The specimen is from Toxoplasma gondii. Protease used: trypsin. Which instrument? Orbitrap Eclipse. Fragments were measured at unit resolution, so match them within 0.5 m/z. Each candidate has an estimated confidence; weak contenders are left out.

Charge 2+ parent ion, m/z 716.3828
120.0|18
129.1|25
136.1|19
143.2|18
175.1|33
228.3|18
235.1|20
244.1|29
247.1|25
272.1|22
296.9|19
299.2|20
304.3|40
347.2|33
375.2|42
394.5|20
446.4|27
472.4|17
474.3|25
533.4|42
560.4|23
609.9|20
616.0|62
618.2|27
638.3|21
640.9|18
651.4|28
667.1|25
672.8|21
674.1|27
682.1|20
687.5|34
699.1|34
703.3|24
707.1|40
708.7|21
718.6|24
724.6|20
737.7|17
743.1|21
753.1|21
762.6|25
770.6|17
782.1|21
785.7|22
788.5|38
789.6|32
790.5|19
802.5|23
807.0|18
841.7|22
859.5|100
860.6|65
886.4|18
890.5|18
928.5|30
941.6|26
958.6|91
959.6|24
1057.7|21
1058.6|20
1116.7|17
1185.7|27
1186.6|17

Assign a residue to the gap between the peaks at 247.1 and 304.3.
Taking the difference yields 57.2, in agreement with glycine (G), residue mass 57.0.

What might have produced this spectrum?
1) VFGAVVGDTSPVAGR: 0.99

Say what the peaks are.
859.5: y9 | 958.6: y10 | 860.6: y9 isotope | 375.2: b4 | 707.1: p-H2O++ | 304.3: b3 | 687.5: y7 | 175.1: y1 | 446.4: a5 | 1185.7: y13 | 941.6: y10-NH3 | 667.1: y14++ | 474.3: b5 | 247.1: b2 | 959.6: y10 isotope | 802.5: y8 | 1057.7: y11 | 120.0: immonium F | 1186.6: y13 isotope

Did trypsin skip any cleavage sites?
Missed cleavages: none.

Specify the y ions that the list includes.
y1, y7, y8, y9, y10, y11, y13 and y14.